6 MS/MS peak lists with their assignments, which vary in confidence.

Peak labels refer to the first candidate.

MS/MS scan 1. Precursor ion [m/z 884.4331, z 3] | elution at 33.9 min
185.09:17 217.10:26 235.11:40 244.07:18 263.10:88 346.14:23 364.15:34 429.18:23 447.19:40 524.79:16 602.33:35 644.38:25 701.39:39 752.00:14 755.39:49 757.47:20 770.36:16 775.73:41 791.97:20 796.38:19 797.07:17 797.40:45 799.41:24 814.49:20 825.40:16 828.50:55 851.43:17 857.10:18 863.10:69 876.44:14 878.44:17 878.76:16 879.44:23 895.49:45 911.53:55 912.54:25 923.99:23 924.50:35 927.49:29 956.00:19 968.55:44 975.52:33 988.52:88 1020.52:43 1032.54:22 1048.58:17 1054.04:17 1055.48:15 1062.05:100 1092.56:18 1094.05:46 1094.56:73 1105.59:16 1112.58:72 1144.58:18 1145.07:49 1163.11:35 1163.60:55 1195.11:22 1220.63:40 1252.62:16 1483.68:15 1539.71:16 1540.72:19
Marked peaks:
644.38 → y5
828.50 → y7 +AL
975.52 → y8 +M[Oxidation]
1112.58 → y9 +H
927.49 → y16++
1020.52 → y17++ +E[Carbamidomethyl]
1094.05 → y18++ +F
1144.58 → y19++ +T
1195.11 → y20++ +T
797.07 → y20+++
1252.62 → y21++ +D
263.10 → b2 +FD
364.15 → b3 +T
1539.71 → b13
770.36 → b13++
911.53 → y8-CH4SO
895.49 → y16-CH4SO++
988.52 → y17-CH4SO++
1062.05 → y18-CH4SO++
1163.11 → y20-CH4SO++
346.14 → b3-H2O
447.19 → b4-H2O
235.11 → a2
863.10 → parent-CH4SO+++
878.44 → parent-H2O+++
878.76 → parent-NH3+++
797.40 → y20+++ iso1
1094.56 → y18++ iso1
1163.60 → y20-CH4SO++ iso1
1540.72 → b13 iso1
Top candidate: FDTTFE[Carbamidomethyl]SARPTQTHM[Oxidation]ALVQLER
Est. probability: 0.20
Could also be: FDTTFESARPTQTHM[Oxidation]ALVQLE[Carbamidomethyl]R, probability 0.10
Positional isomers that this scan does not fully resolve.

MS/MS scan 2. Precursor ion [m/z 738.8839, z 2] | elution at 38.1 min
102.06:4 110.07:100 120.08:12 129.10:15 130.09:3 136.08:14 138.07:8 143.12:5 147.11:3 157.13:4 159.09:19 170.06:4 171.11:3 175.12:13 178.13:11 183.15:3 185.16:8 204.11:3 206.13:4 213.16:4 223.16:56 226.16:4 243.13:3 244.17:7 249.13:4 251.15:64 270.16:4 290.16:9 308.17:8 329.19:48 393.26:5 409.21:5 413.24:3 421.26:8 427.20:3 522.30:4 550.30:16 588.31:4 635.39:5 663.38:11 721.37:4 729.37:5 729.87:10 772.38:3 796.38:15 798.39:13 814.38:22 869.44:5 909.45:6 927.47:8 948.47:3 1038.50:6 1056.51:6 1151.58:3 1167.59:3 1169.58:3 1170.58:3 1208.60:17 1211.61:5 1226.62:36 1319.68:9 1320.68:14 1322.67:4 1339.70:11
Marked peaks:
175.12 → y1 +R
329.19 → y3 +GP
814.38 → y7
927.47 → y8 +I
1056.51 → y9 +E
1226.62 → y11 +GL
1339.70 → y12 +L
251.15 → b2 +HL
308.17 → b3 +G
421.26 → b4 +L
550.30 → b5 +E
663.38 → b6 +I
427.20 → y4-NH3
796.38 → y7-H2O
909.45 → y8-H2O
1038.50 → y9-H2O
1151.58 → y10-H2O
1208.60 → y11-H2O
1322.67 → y12-NH3
290.16 → b3-H2O
223.16 → a2
393.26 → a4
522.30 → a5
729.87 → parent-H2O++
143.12 → int(LG-CO)
171.11 → int(LG)
243.13 → int(LE)
413.24 → int(LGLE)
102.06 → immonium E
110.07 → immonium H
159.09 → immonium W
Top candidate: HLGLEIPAW[Oxidation]DGPR
Est. probability: 0.65
Could also be: HLGLEIP[Oxidation]AWDGPR, probability 0.10
Positional isomers that this scan does not fully resolve.

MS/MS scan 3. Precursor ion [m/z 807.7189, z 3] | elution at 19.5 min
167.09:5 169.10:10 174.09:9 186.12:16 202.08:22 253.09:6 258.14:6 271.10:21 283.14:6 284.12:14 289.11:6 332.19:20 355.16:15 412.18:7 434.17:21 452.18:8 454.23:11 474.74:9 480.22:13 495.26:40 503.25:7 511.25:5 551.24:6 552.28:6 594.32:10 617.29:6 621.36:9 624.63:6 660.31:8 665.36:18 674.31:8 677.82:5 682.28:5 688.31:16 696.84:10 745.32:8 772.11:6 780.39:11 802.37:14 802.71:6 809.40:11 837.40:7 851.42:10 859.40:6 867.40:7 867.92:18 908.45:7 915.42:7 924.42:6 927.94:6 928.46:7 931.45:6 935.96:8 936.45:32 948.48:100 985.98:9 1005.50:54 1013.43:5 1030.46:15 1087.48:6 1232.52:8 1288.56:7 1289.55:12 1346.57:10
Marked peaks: nothing assigned
Top candidate: unknown

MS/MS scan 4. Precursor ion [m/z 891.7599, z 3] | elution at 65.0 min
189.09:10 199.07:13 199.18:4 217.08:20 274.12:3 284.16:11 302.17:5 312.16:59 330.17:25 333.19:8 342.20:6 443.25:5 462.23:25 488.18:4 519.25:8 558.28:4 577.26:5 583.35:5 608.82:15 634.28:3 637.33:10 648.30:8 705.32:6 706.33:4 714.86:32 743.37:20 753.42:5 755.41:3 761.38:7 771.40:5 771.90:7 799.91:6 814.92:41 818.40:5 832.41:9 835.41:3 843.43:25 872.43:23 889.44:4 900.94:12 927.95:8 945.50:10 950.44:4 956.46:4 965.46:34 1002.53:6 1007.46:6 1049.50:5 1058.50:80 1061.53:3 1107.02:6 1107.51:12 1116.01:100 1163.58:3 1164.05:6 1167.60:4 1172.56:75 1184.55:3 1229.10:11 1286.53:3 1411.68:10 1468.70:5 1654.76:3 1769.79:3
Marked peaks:
333.19 → y3 +ASR
462.23 → y4 +E
577.26 → y5 +D
648.30 → y6 +A
761.38 → y7 +L
832.41 → y8 +A
945.50 → y9 +L
608.82 → y11++ +RD
714.86 → y13++ +PD
771.40 → y14++ +L
814.92 → y15++ +S
872.43 → y16++ +D
965.46 → y17++ +E[Carbamidomethyl]
1058.50 → y18++ +W
1116.01 → y19++ +D
1172.56 → y20++ +L
1229.10 → y21++ +I
217.08 → b2 +DT
330.17 → b3 +I
443.25 → b4 +L
558.28 → b5 +D
743.37 → y7-H2O
1411.68 → y13-NH3
956.46 → y17-H2O++
1049.50 → y18-H2O++
1107.02 → y19-H2O++
199.07 → b2-H2O
312.16 → b3-H2O
189.09 → a2
302.17 → a3
342.20 → int(ILD)
771.90 → y14++ iso1
1107.51 → y19-H2O++ iso1
Top candidate: DTILDWE[Carbamidomethyl]DSLPDRDLALADEASR
Est. probability: 0.40
Could also be: DTILDWED[Carbamidomethyl]SLPDRDLALADEASR, probability 0.15; DTILDWEDSLPDRD[Carbamidomethyl]LALADEASR, probability 0.10; DTILDWEDSLPD[Carbamidomethyl]RDLALADEASR, probability 0.10
Positional isomers that this scan does not fully resolve.

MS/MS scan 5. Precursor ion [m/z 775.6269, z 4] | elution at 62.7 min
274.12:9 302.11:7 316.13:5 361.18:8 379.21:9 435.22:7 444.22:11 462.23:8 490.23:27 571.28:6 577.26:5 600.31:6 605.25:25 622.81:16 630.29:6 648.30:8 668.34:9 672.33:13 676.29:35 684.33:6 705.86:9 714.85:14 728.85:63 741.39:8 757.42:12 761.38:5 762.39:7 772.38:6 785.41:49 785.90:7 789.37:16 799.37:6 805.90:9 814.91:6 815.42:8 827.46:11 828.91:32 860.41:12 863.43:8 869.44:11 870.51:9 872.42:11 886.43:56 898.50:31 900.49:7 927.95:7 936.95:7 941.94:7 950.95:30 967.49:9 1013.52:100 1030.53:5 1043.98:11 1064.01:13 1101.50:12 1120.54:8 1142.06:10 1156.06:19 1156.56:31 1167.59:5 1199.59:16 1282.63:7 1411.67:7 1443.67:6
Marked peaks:
361.18 → y3 +AS[Formyl]R
490.23 → y4 +E
605.25 → y5 +D
676.29 → y6 +A
789.37 → y7 +L
860.41 → y8 +A
622.81 → y11++ +RDL
728.85 → y13++ +PD
828.91 → y15++ +SL
886.43 → y16++ +D
950.95 → y17++ +E
1043.98 → y18++ +W
1101.50 → y19++ +D
571.28 → b5
672.33 → b6 +T
785.41 → b7 +I
898.50 → b8 +L
1013.52 → b9 +D
1199.59 → b10 +W
600.31 → b10++
1443.67 → b12 +ED
1064.01 → b18++
1120.54 → b19++ +L
1156.06 → b20++ +A
941.94 → y17-H2O++
757.42 → a7
274.12 → int(DW-CO)
302.11 → int(DW)
316.13 → int(WE)
668.34 → int(PDRDLA)
1156.56 → b20++ iso1
Top candidate: GELRDTILDWEDSLPDRDLALADEAS[Formyl]R
Est. probability: 0.85

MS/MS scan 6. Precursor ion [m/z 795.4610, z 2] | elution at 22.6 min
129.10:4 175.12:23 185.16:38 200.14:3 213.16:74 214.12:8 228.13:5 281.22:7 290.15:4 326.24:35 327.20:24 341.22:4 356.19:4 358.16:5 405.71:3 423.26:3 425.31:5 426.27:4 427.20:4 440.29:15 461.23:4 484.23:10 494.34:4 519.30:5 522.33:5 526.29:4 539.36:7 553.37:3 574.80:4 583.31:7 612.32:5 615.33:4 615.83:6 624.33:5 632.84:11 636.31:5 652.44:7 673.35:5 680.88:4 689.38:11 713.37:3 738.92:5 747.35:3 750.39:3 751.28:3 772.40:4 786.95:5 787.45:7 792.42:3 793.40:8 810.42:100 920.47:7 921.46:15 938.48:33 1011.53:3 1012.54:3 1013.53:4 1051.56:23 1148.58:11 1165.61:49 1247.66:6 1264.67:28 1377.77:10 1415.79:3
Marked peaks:
175.12 → y1 +R
290.15 → y2 +D
484.23 → y3 +H[Carbamidomethyl]
612.32 → y4 +K
713.37 → y5 +T
810.42 → y6 +P
405.71 → y6++
938.48 → y7 +Q
1051.56 → y8 +L
526.29 → y8++
1165.61 → y9 +N
583.31 → y9++
1264.67 → y10 +V
632.84 → y10++
1377.77 → y11 +I
689.38 → y11++
738.92 → y12++ +V
213.16 → b2 +LV
326.24 → b3 +I
425.31 → b4 +V
539.36 → b5 +N
652.44 → b6 +L
1415.79 → b12
792.42 → y6-H2O
793.40 → y6-NH3
920.47 → y7-H2O
921.46 → y7-NH3
461.23 → y7-NH3++
1148.58 → y9-NH3
574.80 → y9-NH3++
1247.66 → y10-NH3
624.33 → y10-NH3++
680.88 → y11-NH3++
522.33 → b5-NH3
185.16 → a2
786.95 → parent-NH3++
200.14 → int(NL-CO)
214.12 → int(VN)
228.13 → int(NL)
327.20 → int(IVN)
356.19 → int(NLQ)
426.27 → int(VIVN)
440.29 → int(IVNL)
636.31 → int(PTKH[Carbamidomethyl]D)
787.45 → parent-NH3++ iso1
Top candidate: LVIVNLQPTKH[Carbamidomethyl]DR
Est. probability: 0.55
Could also be: LVIVNLQPTK[Carbamidomethyl]HDR, probability 0.20
Positional isomers that this scan does not fully resolve.

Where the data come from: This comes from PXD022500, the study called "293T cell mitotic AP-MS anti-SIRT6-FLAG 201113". The sample under study is from Homo sapiens. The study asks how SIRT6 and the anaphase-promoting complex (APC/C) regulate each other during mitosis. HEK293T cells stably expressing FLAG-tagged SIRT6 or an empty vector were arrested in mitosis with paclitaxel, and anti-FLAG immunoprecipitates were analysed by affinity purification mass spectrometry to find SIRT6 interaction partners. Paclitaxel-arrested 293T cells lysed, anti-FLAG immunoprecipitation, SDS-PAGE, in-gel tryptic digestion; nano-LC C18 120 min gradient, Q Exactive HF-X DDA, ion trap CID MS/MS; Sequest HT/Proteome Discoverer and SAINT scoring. Protease: trypsin. MS2 fragmentation method: HCD.